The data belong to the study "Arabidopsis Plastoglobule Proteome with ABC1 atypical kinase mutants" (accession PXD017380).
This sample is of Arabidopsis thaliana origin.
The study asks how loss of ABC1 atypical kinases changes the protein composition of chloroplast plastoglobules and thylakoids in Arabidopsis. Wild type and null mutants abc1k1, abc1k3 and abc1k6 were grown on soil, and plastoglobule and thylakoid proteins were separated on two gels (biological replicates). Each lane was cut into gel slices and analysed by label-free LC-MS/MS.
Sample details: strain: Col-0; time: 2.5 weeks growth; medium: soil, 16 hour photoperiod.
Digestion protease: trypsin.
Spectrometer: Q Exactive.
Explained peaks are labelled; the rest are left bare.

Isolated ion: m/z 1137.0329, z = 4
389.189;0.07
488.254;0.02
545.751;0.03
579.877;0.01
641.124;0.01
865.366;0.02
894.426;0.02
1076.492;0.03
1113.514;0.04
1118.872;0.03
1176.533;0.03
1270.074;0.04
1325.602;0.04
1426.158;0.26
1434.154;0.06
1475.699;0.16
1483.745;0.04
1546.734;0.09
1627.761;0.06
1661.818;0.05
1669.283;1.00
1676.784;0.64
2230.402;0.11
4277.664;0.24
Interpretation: not identified
Precursor neutral mass: 4544.102 Da